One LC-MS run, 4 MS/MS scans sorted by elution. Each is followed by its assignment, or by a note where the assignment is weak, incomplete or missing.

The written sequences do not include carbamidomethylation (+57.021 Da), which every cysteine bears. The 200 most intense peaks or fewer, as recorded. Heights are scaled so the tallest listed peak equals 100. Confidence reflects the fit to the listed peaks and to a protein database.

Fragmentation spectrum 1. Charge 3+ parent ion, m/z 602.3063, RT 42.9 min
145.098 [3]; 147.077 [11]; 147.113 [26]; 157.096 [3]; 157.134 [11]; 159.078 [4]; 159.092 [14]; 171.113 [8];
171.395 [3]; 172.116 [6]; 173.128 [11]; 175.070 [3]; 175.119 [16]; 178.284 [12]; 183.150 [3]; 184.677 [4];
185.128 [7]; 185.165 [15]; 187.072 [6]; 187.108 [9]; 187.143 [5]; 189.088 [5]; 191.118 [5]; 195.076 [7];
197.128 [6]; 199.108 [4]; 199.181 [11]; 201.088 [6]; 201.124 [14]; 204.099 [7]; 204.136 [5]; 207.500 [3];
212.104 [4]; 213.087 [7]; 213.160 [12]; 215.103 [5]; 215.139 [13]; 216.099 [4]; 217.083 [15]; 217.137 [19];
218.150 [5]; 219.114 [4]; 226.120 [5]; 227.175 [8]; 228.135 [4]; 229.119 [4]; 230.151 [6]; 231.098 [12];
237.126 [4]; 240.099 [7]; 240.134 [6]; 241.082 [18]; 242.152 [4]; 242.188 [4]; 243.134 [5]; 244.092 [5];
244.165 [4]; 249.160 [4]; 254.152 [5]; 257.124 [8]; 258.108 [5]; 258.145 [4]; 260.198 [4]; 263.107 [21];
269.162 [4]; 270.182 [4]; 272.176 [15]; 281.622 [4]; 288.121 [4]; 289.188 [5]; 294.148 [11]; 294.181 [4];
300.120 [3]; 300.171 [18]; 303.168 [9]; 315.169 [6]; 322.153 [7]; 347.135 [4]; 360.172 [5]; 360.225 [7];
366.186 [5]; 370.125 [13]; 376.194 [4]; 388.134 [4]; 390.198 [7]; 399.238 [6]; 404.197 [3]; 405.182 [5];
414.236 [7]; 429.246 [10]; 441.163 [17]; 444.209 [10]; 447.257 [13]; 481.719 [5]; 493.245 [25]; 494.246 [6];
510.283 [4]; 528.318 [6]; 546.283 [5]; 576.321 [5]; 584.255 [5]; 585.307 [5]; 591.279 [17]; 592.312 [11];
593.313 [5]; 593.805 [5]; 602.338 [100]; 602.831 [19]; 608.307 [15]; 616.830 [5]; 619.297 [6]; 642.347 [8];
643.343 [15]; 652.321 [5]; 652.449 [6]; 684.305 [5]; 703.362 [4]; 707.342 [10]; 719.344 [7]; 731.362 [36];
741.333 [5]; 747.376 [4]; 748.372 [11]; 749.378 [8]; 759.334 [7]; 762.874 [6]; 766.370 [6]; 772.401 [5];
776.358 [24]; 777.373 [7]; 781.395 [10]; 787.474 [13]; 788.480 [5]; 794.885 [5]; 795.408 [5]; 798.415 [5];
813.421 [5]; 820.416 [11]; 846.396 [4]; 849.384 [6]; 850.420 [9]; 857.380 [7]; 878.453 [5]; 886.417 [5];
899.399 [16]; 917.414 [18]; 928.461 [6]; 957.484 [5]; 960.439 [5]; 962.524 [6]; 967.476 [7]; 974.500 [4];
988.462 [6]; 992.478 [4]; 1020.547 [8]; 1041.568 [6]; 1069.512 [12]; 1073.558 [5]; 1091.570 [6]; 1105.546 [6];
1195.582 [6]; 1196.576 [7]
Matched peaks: 147.113 is y1, 493.245 is y4, 241.082 is b2-H2O, 441.163 is b4-H2O, 643.343 is y6-CH4SO, 370.125 is b3-H2O, 231.098 is a2, 294.148 is y2, 592.312 is y5, 820.416 is y7, 707.342 is y6, 429.246 is y4-CH4SO, 967.476 is b9-H2O, 1196.576 is b11-NH3, 1105.546 is y10, 230.151 is y2-CH4SO, 928.461 is b8, 1195.582 is b11-H2O, 494.246 is y4 isotope, 405.182 is y3-NH3, 593.313 is y5 isotope, 992.478 is y9, 388.134 is b3, 747.376 is b14-H2O++, 404.197 is y3-H2O
Best hit: EEEAIKLDGLN[Deamidated]VAQM[Oxidation]K
Reliability: 99%

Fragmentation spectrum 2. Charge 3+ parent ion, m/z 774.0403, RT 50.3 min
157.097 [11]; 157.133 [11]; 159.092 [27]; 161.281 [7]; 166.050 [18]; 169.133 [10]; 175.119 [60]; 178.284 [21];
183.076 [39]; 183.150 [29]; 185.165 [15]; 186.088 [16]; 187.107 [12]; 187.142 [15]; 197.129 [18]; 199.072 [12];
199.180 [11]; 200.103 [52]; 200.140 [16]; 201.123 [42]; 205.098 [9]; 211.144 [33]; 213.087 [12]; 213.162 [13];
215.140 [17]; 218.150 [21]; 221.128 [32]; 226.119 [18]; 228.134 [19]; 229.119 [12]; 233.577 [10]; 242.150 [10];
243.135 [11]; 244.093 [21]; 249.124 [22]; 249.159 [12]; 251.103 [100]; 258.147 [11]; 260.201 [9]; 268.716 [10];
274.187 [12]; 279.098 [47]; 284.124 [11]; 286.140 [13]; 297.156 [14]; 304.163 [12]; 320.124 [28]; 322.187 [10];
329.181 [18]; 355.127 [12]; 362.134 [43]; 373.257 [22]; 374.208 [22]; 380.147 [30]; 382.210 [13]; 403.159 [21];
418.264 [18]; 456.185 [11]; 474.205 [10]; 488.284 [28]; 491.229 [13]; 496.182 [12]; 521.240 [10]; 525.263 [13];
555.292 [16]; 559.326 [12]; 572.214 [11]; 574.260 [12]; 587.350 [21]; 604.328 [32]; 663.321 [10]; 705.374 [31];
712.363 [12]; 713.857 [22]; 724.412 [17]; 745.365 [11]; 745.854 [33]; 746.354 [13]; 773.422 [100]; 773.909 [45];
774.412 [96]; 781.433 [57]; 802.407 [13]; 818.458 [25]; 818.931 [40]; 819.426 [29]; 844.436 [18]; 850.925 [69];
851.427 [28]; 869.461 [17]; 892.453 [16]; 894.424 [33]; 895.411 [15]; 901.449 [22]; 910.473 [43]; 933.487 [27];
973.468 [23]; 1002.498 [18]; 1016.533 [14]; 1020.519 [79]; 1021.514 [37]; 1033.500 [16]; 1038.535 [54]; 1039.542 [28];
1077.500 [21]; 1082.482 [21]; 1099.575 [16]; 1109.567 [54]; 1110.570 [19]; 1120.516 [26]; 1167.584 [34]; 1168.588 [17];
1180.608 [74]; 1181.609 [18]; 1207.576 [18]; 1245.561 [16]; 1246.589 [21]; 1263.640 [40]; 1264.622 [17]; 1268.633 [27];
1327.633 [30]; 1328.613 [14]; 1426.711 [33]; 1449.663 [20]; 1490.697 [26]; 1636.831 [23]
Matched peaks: 1020.519 is y9-H2O, 1180.608 is y11, 850.925 is y15++, 175.119 is y1, 781.433 is y7, 1109.567 is y10, 1038.535 is y9, 200.103 is b2, 910.473 is y8, 1263.640 is y12-CH4SO, 818.931 is y15-CH4SO++, 183.076 is b2-NH3, 1021.514 is y9-H2O isotope, 1426.711 is y13-CH4SO, 745.854 is y13++, 1327.633 is y12, 819.426 is y15-CH4SO++ isotope, 320.124 is int N[Deamidated]GF, 488.284 is y4, 1039.542 is y9 isotope, 851.427 is y15++ isotope, 1490.697 is y13, 901.449 is y16++, 373.257 is y3, 374.208 is int PLY, 713.857 is y13-CH4SO++, 587.350 is y5, 1110.570 is y10 isotope, 1181.609 is y11 isotope, 724.412 is y6, 555.292 is y10++, 892.453 is y8-H2O, 746.354 is y13++ isotope, 382.210 is y7-H2O++, 802.407 is y14++, 274.187 is y2, 355.127 is b4-NH3, 663.321 is int PLYM[Oxidation]AA, 521.240 is int PLYM[Oxidation]
Best hit: AQN[Deamidated]GFTPLYM[Oxidation]AAQEGHVDVVR
Reliability: 90%

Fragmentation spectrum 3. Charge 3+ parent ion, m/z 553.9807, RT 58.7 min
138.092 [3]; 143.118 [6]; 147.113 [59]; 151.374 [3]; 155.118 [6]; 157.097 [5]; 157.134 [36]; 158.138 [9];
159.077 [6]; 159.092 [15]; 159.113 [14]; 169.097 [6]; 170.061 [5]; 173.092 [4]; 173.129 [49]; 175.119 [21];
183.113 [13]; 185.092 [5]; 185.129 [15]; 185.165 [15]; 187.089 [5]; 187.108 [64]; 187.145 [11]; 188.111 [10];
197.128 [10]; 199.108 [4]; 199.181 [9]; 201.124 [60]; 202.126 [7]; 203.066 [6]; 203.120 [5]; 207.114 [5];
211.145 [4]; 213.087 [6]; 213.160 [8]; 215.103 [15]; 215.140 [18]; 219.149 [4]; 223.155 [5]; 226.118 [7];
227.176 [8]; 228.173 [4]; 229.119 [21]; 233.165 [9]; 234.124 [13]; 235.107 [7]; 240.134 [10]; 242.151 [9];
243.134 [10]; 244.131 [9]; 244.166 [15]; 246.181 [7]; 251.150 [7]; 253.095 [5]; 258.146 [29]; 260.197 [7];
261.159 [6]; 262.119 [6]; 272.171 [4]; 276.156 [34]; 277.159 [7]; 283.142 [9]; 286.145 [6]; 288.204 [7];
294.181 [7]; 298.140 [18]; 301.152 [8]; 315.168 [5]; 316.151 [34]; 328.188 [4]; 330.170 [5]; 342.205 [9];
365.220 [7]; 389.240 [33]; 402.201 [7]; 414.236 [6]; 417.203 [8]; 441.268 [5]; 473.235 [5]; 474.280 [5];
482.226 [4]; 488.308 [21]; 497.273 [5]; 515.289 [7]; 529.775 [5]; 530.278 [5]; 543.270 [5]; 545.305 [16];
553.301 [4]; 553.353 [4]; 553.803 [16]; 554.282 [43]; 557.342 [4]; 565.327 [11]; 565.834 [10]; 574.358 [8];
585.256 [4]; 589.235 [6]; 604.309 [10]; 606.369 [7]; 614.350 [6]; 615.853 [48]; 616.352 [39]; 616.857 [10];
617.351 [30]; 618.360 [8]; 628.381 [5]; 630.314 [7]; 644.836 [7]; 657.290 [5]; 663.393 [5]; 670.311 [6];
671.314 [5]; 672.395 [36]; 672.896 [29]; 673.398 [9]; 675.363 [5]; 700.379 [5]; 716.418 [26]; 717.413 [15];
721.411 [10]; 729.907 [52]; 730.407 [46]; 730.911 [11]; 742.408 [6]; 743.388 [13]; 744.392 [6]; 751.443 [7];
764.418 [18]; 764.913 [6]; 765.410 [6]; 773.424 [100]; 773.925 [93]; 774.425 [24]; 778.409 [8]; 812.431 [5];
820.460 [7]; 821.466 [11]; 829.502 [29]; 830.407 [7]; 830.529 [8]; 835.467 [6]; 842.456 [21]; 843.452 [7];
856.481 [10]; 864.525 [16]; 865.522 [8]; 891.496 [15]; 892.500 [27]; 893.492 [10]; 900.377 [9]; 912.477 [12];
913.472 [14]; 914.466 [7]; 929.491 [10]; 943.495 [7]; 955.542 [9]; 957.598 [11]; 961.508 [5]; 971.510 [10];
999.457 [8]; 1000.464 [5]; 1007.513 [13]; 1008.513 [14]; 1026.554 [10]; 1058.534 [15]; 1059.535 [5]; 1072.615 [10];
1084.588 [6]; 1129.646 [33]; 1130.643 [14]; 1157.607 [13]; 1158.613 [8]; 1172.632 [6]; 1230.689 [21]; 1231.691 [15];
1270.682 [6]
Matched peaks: 773.424 is y14++, 773.925 is y14++ isotope, 201.124 is b2, 147.113 is y1, 729.907 is y13++, 173.129 is a2, 615.853 is y11++, 730.407 is y13++ isotope, 616.352 is y11++ isotope, 672.395 is y12++, 316.151 is b3, 276.156 is y2, 1129.646 is y10, 389.240 is y3, 829.502 is y7, 258.146 is y2-H2O, 672.896 is y12++ isotope, 716.418 is y6, 774.425 is y14++ 2nd isotope, 1230.689 is y11, 229.119 is int DL, 488.308 is y4, 298.140 is b3-H2O, 215.140 is int LT, 764.418 is y14-H2O++, 1231.691 is y11 isotope, 185.165 is int LV-CO, 1130.643 is y10 isotope, 183.113 is b2-H2O, 730.911 is y13++ 2nd isotope, 187.145 is int LT-CO, 565.327 is y10++, 957.598 is y8, 197.128 is int LT-H2O, 1072.615 is y9, 243.134 is int LE, 616.857 is y11++ 2nd isotope, 342.205 is int LVE, 244.131 is int DK, 673.398 is y12++ 2nd isotope, 213.160 is int LV, 301.152 is int GDK, 277.159 is y2 isotope, 402.201 is int TGDK, 202.126 is b2 isotope, 1270.682 is b12, 203.066 is int SD, 765.410 is y14-H2O++ 2nd isotope, 414.236 is int GDKL, 764.913 is y14-H2O++ isotope, 159.077 is int TG, 663.393 is y12-H2O++, 441.268 is int LVEV, 328.188 is int VEV
Best hit: LSDLTGDKLVEVLEK with an M+1 precursor
Reliability: 99%

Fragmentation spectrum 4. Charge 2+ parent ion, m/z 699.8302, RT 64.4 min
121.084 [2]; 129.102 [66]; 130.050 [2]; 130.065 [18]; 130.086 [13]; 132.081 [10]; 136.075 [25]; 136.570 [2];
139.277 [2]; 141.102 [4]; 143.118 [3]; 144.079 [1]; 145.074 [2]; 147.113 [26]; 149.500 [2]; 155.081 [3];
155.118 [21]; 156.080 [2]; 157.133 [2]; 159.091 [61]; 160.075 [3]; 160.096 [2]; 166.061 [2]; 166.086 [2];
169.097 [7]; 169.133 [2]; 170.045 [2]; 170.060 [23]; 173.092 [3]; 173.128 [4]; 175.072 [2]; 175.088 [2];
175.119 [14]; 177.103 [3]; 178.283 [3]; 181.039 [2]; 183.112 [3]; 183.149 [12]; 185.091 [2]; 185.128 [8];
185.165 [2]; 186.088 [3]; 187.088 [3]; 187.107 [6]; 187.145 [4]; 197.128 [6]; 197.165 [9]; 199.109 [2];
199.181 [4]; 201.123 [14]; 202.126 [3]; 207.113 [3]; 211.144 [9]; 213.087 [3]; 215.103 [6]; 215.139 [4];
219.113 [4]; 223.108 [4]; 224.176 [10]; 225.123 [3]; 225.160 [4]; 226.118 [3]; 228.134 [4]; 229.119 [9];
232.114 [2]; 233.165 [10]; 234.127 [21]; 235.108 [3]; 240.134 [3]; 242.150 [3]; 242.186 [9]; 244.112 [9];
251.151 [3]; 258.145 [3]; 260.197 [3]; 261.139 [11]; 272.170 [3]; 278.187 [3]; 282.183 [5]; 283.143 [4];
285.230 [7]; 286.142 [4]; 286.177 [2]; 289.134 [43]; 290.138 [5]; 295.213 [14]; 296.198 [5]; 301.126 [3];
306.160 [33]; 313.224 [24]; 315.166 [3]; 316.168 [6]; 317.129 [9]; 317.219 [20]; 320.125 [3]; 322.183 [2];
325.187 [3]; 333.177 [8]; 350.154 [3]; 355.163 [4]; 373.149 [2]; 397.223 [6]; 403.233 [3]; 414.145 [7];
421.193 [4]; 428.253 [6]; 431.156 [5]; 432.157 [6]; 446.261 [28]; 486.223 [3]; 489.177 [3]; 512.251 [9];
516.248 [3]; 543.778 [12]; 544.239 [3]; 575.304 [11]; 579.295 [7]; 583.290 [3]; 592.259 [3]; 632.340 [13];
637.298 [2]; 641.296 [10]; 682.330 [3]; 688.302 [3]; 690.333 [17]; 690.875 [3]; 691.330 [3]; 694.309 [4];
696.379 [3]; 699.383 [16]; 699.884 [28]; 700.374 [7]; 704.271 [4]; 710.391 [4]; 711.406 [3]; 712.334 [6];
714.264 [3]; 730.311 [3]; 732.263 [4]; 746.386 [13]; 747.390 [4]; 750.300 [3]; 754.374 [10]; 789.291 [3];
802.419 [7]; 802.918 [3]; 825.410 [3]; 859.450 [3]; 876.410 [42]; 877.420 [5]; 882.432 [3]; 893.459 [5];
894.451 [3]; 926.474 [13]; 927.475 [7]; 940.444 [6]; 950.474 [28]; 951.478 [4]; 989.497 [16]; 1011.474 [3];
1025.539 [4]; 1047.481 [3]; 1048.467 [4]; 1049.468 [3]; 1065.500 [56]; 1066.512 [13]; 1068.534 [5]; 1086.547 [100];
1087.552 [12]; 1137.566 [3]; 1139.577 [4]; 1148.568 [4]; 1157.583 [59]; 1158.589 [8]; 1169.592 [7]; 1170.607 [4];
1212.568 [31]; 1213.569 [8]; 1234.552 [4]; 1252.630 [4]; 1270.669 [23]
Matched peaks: no ion series assigned
Best hit: not identified

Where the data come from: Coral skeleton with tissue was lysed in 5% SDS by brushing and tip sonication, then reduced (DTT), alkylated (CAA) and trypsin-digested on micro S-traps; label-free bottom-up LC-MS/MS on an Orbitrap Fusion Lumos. Sample details: organism: Pseudodiploria clivosa; material: coral nubbin (tissue with skeleton). Proteins were cut into peptides with trypsin. Acquired on Orbitrap Fusion Lumos.